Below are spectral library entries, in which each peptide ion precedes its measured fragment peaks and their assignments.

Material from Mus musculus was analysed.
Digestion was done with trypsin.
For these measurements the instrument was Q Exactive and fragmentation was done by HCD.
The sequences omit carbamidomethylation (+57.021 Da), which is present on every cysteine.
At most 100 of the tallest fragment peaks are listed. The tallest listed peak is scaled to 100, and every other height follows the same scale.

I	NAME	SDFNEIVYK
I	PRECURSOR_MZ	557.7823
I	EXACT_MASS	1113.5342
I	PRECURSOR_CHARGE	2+
136.0760	100 immonium Y
129.1026	57
147.1131	49 y1
84.0812	44 immonium K-17
310.1770	38
86.0969	34 immonium L/I
244.1663	33
244.0931	32
110.0717	31
706.3170	29 b6
130.0865	26 y1-17
805.3884	25 b7
593.2315	22 b5
133.0610	18
157.0977	18
169.0975	17
549.3102	17
175.1190	17
628.8040	16
315.1317	15
207.1122	13
185.0927	13
101.0715	12
92.1669	12
548.7778	11 precursor-18^2+
84.0447	11 immonium E-18
678.3401	10
102.0554	9 immonium E
141.1024	9
112.0872	9
186.1240	8
88.0398	8 immonium D
880.4396	8
217.0817	8
464.1890	8 b4
564.7728	8
586.3319	8
529.5775	8
863.4318	7
182.0812	7
227.0663	7
336.1308	7
251.1513	7
120.0811	7 immonium F
228.6323	6
534.9308	6
115.0871	6
185.1290	6
689.3438	6
787.3820	6 b7-18
702.3777	6
679.3547	6
216.0981	5
500.7510	5
158.0921	5
292.1667	5
333.1882	5
101.1077	5 immonium K
155.0816	5
226.1547	5
159.0764	5
745.3416	5
881.4550	5
443.2321	5
276.1570	5
252.1096	5
713.8547	5
246.1565	5
226.1198	5
127.0865	5
345.1450	5
815.3495	5
256.1296	4
255.1456	4
393.1534	4
782.4456	4
143.1184	4
581.3073	4
297.1573	4
104.0533	4
87.0555	4 immonium N
157.1088	4
226.0844	4
688.2987	4 b6-18
484.7380	4
129.0664	4
171.1128	4
298.1021	4
212.1038	4
969.4434	4
343.2350	4
330.1454	4
529.2863	4
372.2626	4
198.0871	4
611.2953	4
270.1081	4
215.1398	4
299.1362	4
834.3908	4
Chance of being right: 85%

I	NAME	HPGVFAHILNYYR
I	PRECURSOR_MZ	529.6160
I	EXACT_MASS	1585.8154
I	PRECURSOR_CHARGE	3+
110.0717	100 immonium H
728.3734	42 y5
120.0811	39 immonium F
136.0760	31 immonium Y
199.1811	27
175.1195	26 y1
157.1337	25
465.2146	23
201.1240	23
227.1760	21
578.2995	21
841.4623	21 y6
235.1201	20 b2
677.3681	20
609.3145	20 b6
129.1026	19
143.1183	19
809.3761	18
423.2466	17
725.3882	17 y12^2+
185.1288	17
173.1288	17
147.1134	15
373.6916	15 b7^2+
615.2858	14 y4
185.1656	13
945.5219	13
746.4000	12
745.4105	12
744.8173	11
826.3497	10
978.5199	10 y7
155.0818	10
560.3141	9
908.4526	9
591.3039	9 b6-18
858.4980	9
632.3263	8
130.0866	8
606.2680	8
511.2936	8
593.3750	8
364.6867	8 y5^2+
483.9247	8 y12^3+
213.1604	8
605.2922	8
228.1351	8
718.3804	8
654.3447	7
505.2399	7
218.1497	7
489.7629	7 y7^2+
570.7481	7
200.1400	7
523.9412	7 precursor-17^3+
707.3859	7
832.4753	7
874.3839	6
340.2604	6
254.1506	6 internal PGV
158.0930	6 y1-17
472.2567	6 internal PGVFA
159.0770	6
525.2824	6 y8^2+
171.1136	6
1003.4257	6
501.2471	6 y3
831.4722	6
127.0870	6
251.1499	6
872.5032	6
223.1560	5
656.4369	5
110.0643	5
215.1397	5
676.8582	5 y11^2+
261.1590	5
359.6924	5
738.3456	5
630.3069	5
229.1191	5
290.1856	5
187.1443	5
296.1967	5
687.7994	5
911.3898	5
453.2093	5
581.3194	5 a6
507.2703	5
1049.5542	5 y8
120.0732	5
566.2943	4
717.4094	4
859.4904	4
272.1762	4
488.3240	4
1262.2289	4
216.0983	4
909.4703	4
812.4231	4
Chance of being right: 99%

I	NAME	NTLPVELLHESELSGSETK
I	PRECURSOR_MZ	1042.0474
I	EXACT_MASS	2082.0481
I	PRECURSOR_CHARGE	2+
877.9454	100 y16^2+
1754.8818	60 y16
1203.5524	48 y11
216.0984	40 b2
1001.5430	33
1033.5206	31 precursor-17^2+
244.1662	29
1066.4919	25 y10
204.0872	24
311.1723	21 b3-18
1033.0278	20 precursor-18^2+
937.4510	19 y9
248.1614	19 y2
941.8151	18
1316.6372	18 y12
1148.6127	18
198.0881	17 b2-18
1558.7667	17 y14
439.2579	17 internal LPVE
934.4884	17 y17^2+
329.1824	15 b3
284.1248	14
213.0881	13
721.3656	12
608.2943	12 y6
1429.7252	12 y13
326.1714	11 internal PVE
521.2581	11 y5
315.2042	11
2066.0706	11
874.4506	10
542.3334	10
670.3908	9
1493.7371	9
1581.7396	9
1385.1202	9
415.1663	9
1668.7969	9
1277.6420	9
344.1273	9
188.1042	9 a2
147.1128	8 y1
1081.4167	8
868.9415	8 y16-18^2+
779.8862	8 y14^2+
552.3445	8 internal PVELL
1406.7115	7
596.2549	7
876.8845	7
373.1758	7
1421.4280	7
877.4705	7
197.1284	7 internal PV
168.0659	7
571.2184	6
757.9486	6
387.1671	6
525.3063	6 b5
163.0603	6
474.2061	5
823.3504	5
648.4315	5
305.3066	5
169.1342	5 internal PV-28
145.0508	5
226.1561	5
175.1194	5
195.1099	5
344.6534	4
166.6921	4
144.5234	3
173.1299	3
161.6411	3
155.6104	3
Chance of being right: 90%

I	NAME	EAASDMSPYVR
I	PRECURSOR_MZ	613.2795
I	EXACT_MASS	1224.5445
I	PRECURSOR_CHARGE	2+
86.0969	100
534.3040	98 y4
173.0921	96 a2
201.0873	94 b2
621.3375	92 y5
752.3777	78 y6
954.4361	71 y8
175.1192	62 y1
129.1025	59
254.1138	53 b3-18
147.1129	51
1025.4767	51 y9
867.4043	47 y7
183.0766	47 b2-18
102.0552	46 a1
201.1237	45
110.0717	38
226.1192	36
92.1681	35
155.0812	35
456.1734	34 b5-18
136.0761	33 immonium Y
101.0714	29
131.0819	29 internal AS-28
159.0763	25 internal AS
272.1241	24 b3
104.0531	24 immonium M
438.1626	23
130.0860	23
577.2801	22
169.0967	19
969.3979	19
256.0925	18 internal ASD-18
341.1463	18 b4-18
120.0811	17
683.3008	17
141.1023	16
203.0665	15 internal SD
173.1286	15
187.0868	15
204.1336	15
230.1293	15
863.8928	15
215.1395	14
291.1685	13
115.0867	13 internal AA-28
441.7451	13
274.1027	12 internal ASD
198.0876	12
517.2762	12 y4-17
274.1872	12 y2
130.0657	12
849.3906	12 y7-18
229.1177	12
175.0715	11 internal SD-28
727.3764	11
99.0555	11
187.1445	11
143.0816	11 internal AA
126.0913	10
905.3983	10
767.4165	10
171.0772	10
141.0659	10 internal AS-18
699.3038	10
936.4123	10
199.0711	10
545.2762	10
323.1345	9
133.0433	8
217.0819	8
228.1342	8
216.0982	8
143.1184	8
989.9910	8
183.1128	8
112.0876	8 immonium R-17
304.1638	8
227.1022	8
312.1556	8
129.0665	8
999.5201	8
582.7684	8
258.1468	8
851.4194	8
159.0912	8
132.0808	8
171.1129	8
276.1562	8
253.1299	7
251.1510	7
126.0549	7
127.0867	7
138.0547	7
755.8486	7
1263.6377	7
505.2424	7
420.2216	7 y3-17
267.1093	7
88.0392	7 immonium D
Chance of being right: 99%